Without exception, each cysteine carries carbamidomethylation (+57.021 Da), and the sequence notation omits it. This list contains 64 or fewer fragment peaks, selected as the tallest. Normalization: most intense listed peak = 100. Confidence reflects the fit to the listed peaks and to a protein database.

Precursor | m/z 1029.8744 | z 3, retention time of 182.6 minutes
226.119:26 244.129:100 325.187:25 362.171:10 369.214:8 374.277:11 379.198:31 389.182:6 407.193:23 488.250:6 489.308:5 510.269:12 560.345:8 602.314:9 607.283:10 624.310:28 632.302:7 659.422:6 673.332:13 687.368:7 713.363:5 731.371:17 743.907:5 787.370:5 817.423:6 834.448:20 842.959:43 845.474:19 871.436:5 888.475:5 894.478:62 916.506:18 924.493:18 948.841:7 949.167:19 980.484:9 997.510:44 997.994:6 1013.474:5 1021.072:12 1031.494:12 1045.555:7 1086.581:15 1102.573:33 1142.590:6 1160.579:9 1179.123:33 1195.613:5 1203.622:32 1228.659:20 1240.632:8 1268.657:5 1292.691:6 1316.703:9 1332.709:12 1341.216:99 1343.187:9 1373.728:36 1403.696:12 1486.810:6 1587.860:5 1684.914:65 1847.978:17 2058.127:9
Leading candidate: TAAYPQVGQNPIYPTLGLTGEAGEVADKVK
Est. probability: 99%
Formula: C138H219N35O45; Theoretical neutral mass: 3086.5924 Da; Error: +2.9 ppm; Explained intensity: 78%; Backbone bonds with an ion: 21 of 29; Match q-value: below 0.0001; Residues the ladder does not order: T1-A3, G8-Q9, P11-I12, G23-V25, K28-K30
What each peak is:
226.119 26 b3-H2O
244.129 100 b3
325.187 25 PQV internal
362.171 10 YPT internal
369.214 8 PTLG internal
374.277 11 y3
379.198 31 a4
389.182 6 b4-H2O
407.193 23 b4
488.250 6 YPQV internal
489.308 5 y4
510.269 12 PQVGQ internal
560.345 8 y5
602.314 9 y12(2+)
607.283 10 ?
624.310 28 PQVGQN internal
632.302 7 b6
659.422 6 ?
673.332 13 ?
687.368 7 y14(2+)
713.363 5 b7-H2O
731.371 17 b7
743.907 5 y15(2+)
787.370 5 ?
817.423 6 ?
834.448 20 y17-NH3(2+)
842.959 43 y17(2+)
845.474 19 y8
871.436 5 ?
888.475 5 ?
894.478 62 ?
916.506 18 y9
924.493 18 y18(2+)
948.841 7 ?
949.167 19 ?
980.484 9 ?
997.510 44 ?
997.994 6 ?
1013.474 5 b10-NH3
1021.072 12 ?
1031.494 12 ?
1045.555 7 y10
1086.581 15 y21(2+)
1102.573 33 y11
1142.590 6 ?
1160.579 9 ?
1179.123 33 y23(2+)
1195.613 5 ?
1203.622 32 y12
1228.659 20 y24(2+)
1240.632 8 b12
1268.657 5 ?
1292.691 6 y25(2+)
1316.703 9 y13
1332.709 12 y26-NH3(2+)
1341.216 99 y26(2+)
1343.187 9 ?
1373.728 36 y14
1403.696 12 b13
1486.810 6 y15
1587.860 5 y16
1684.914 65 y17
1847.978 17 y18
2058.127 9 y20

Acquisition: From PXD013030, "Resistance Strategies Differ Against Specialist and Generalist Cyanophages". Recorded for this sample: organism: Synechococcus; treatment: cyanophage infection. Enzyme: trypsin. MS/MS on Q Exactive, fragmentation by HCD.